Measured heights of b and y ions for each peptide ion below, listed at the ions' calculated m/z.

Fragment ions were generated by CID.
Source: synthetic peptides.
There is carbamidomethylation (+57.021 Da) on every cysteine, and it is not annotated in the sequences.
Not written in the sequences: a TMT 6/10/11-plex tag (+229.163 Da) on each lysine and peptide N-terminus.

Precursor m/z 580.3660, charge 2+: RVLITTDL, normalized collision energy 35
247.129(2) "y2"
348.177(1) "y3"
356.258(2) "b4(2+)"
386.271(2) "b1"
406.781(3) "b5(2+)"
449.224(2) "y4"
457.305(8) "b6(2+)"
485.340(1) "b2"
514.819(100) "b7(2+)"
562.308(4) "y5"
598.424(2) "b3"
711.508(5) "b4"
812.556(3) "b5"
913.603(2) "b6"
1028.630(1) "b7"

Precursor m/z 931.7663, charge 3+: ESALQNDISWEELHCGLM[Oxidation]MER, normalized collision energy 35
359.213(10) "b1"
376.675(29) "y6(2+)"
446.245(10) "b2"
517.282(24) "b3"
525.220(19) "y8(2+)"
581.762(10) "y9(2+)"
582.237(14) "y4"
630.366(33) "b4"
646.283(14) "y10(2+)"
695.321(10) "y5"
710.805(10) "y11(2+)"
752.343(43) "y6"
758.425(48) "b5"
803.844(19) "y12(2+)"
847.360(29) "y13(2+)"
872.468(38) "b6"
903.902(29) "y14(2+)"
912.374(76) "y7"
941.463(24) "b14(2+)"
961.416(5) "y15(2+)"
987.494(100) "b7"
1018.437(10) "y16(2+)"
1021.478(29) "b15(2+)"
1049.432(57) "y8"
1049.989(62) "b16(2+)"
1082.466(5) "y17(2+)"
1100.578(71) "b8"
1106.531(33) "b17(2+)"
1139.008(5) "y18(2+)"
1162.517(19) "y9"
1174.527(10) "y19(2+)"
1187.611(43) "b9"
1218.043(10) "y20(2+)"
1245.569(14) "b19(2+)"
1291.559(19) "y10"
1310.090(14) "b20(2+)"
1373.690(10) "b10"
1420.602(14) "y11"
1502.732(14) "b11"
1606.681(5) "y12"
1631.775(14) "b12"
1693.713(5) "y13"
1744.859(19) "b13"

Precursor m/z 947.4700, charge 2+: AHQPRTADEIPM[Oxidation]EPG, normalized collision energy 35
438.266(6) "b2"
546.223(28) "y5"
553.799(16) "b8(2+)"
566.325(12) "b3"
618.320(9) "b9(2+)"
659.307(3) "y6"
674.862(19) "b10(2+)"
723.389(3) "b11(2+)"
797.370(16) "y14(2+)"
861.428(100) "b13(2+)"
903.376(12) "y8"
1106.590(38) "b8"
1235.633(19) "b9"
1328.615(9) "y12"
1348.717(72) "b10"

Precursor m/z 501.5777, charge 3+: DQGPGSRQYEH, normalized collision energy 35
156.077(6) "y1"
345.197(9) "b1"
448.183(1) "y3"
464.246(3) "b7(2+)"
473.256(2) "b2"
487.228(3) "y8(2+)"
528.275(4) "b8(2+)"
530.277(4) "b3"
579.768(4) "y10(2+)"
609.807(12) "b9(2+)"
674.328(100) "b10(2+)"
684.351(1) "b5"

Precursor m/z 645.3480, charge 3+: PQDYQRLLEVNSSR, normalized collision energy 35
349.183(1) "y3"
455.282(4) "b2"
463.226(3) "y4"
509.269(7) "b6(2+)"
537.307(3) "y9(2+)"
562.294(14) "y5"
565.811(3) "b7(2+)"
570.308(55) "b3"
601.336(4) "y10(2+)"
622.353(14) "b8(2+)"
682.868(100) "y11(2+)"
686.875(14) "b9(2+)"
691.337(8) "y6"
733.372(5) "b4"
736.409(6) "b10(2+)"
740.381(4) "y12(2+)"
793.430(11) "b11(2+)"
804.421(11) "y7"
836.946(4) "b12(2+)"
861.430(2) "b5"
880.462(17) "b13(2+)"
917.505(8) "y8"
1130.616(2) "b7"

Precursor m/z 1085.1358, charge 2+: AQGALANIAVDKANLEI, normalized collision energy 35
429.266(6) "b2"
486.287(4) "b3"
557.324(9) "b4"
559.309(1) "y5"
601.353(2) "y9(2+)"
657.895(3) "y10(2+)"
670.409(15) "b5"
714.917(13) "y11(2+)"
741.446(12) "b6"
750.435(2) "y12(2+)"
805.985(6) "b12(2+)"
806.977(22) "y13(2+)"
841.504(27) "b13(2+)"
842.496(3) "y14(2+)"
855.489(22) "b7"
871.006(4) "y15(2+)"
898.525(36) "b14(2+)"
916.567(34) "y6"
935.036(6) "y16(2+)"
955.067(98) "b15(2+)"
968.573(24) "b8"
1019.589(100) "b16(2+)"
1031.593(18) "y7"
1039.610(25) "b9"
1130.662(8) "y8"
1138.678(8) "b10"
1201.699(16) "y9"
1253.705(27) "b11"
1314.783(7) "y10"
1428.826(7) "y11"
1499.863(7) "y12"
1610.963(1) "b12"
1612.947(2) "y13"
1682.000(1) "b13"
1683.984(2) "y14"
1741.006(3) "y15"
1869.064(1) "y16"

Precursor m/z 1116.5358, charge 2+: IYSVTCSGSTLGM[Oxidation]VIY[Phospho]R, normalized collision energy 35
343.254(52) "b1"
418.149(41) "y2"
506.318(100) "b2"
524.748(7) "y8(2+)"
531.233(51) "y3"
568.265(4) "y9(2+)"
593.350(64) "b3"
596.775(5) "y10(2+)"
630.301(38) "y4"
640.291(12) "y11(2+)"
692.418(83) "b4"
720.307(13) "y12(2+)"
770.830(89) "y13(2+)"
777.336(14) "y5"
793.466(76) "b5"
820.365(25) "y14(2+)"
834.358(98) "y6"
863.881(25) "y15(2+)"
945.412(76) "y16(2+)"
947.442(52) "y7"
953.496(52) "b6"
1040.528(95) "b7"
1048.490(67) "y8"
1097.550(93) "b8"
1135.522(29) "y9"
1184.582(37) "b9"
1192.543(43) "y10"
1279.575(72) "y11"
1285.630(64) "b10"
1398.714(81) "b11"
1439.606(14) "y12"
1455.735(43) "b12"
1540.654(80) "y13"
1602.771(38) "b13"
1639.722(28) "y14"
1701.839(17) "b14"
1726.754(45) "y15"
1814.923(20) "b15"
1889.817(59) "y16"

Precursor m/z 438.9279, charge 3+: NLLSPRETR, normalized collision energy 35
175.119(4) "y1"
276.167(61) "y2"
344.213(6) "b1"
373.201(2) "y6(2+)"
405.209(3) "y3"
455.787(19) "b6(2+)"
457.297(26) "b2"
486.285(2) "y8(2+)"
520.309(100) "b7(2+)"
570.381(20) "b3"
657.413(9) "b4"
658.363(3) "y5"

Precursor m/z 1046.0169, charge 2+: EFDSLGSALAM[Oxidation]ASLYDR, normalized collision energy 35
359.213(10) "b1"
621.308(100) "b3"
708.340(10) "b4"
821.424(20) "b5"
878.446(20) "b6"
965.478(10) "b7"
1036.515(10) "b8"
1149.599(20) "b9"
1220.636(10) "b10"
1270.610(10) "y12"
1470.726(50) "y14"
1916.915(20) "b16"

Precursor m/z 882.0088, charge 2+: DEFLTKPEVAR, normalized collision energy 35
345.197(36) "b1"
464.793(2) "y6(2+)"
474.240(28) "b2"
515.316(4) "y7(2+)"
571.320(40) "y5"
571.858(11) "y8(2+)"
596.853(14) "b6(2+)"
621.308(24) "b3"
645.393(16) "y9(2+)"
709.914(100) "y10(2+)"
734.392(20) "b4"
759.434(17) "b9(2+)"
794.953(24) "b10(2+)"
835.440(10) "b5"
928.578(18) "y6"
1029.625(34) "y7"
1142.709(22) "y8"
1192.698(22) "b6"
1289.778(25) "y9"
1418.820(27) "y10"
1517.862(4) "b9"
1588.899(13) "b10"

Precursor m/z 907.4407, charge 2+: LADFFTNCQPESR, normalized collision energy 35
262.151(5) "y2"
343.254(14) "b1"
391.194(1) "y3"
414.291(12) "b2"
488.246(16) "y4"
529.318(100) "b3"
616.305(6) "y5"
676.387(17) "b4"
776.336(8) "y6"
823.455(20) "b5"
890.378(14) "y7"
924.503(6) "b6"
991.426(20) "y8"
1038.546(8) "b7"
1138.495(20) "y9"
1198.576(7) "b8"
1285.563(100) "y10"
1326.635(26) "b9"
1400.590(17) "y11"
1471.627(30) "y12"
1552.730(14) "b11"
1639.762(6) "b12"

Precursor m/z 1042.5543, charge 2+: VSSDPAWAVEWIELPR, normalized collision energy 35
329.239(4) "b1"
385.256(5) "y3"
416.271(4) "b2"
503.303(3) "b3"
514.298(2) "y4"
556.809(2) "y9(2+)"
618.330(77) "b4"
627.382(3) "y5"
715.382(1) "b5"
786.419(8) "b6"
791.407(1) "y13(2+)"
813.462(19) "y6"
834.923(2) "y14(2+)"
878.439(1) "y15(2+)"
942.504(7) "y7"
972.499(8) "b7"
1043.536(2) "b8"
1112.610(11) "y9"
1142.604(7) "b9"
1271.647(11) "b10"
1298.689(6) "y10"
1369.726(2) "y11"
1457.726(3) "b11"
1466.779(100) "y12"
1570.810(2) "b12"
1581.806(3) "y13"
1668.838(3) "y14"
1699.853(4) "b13"
1755.870(10) "y15"
1812.937(2) "b14"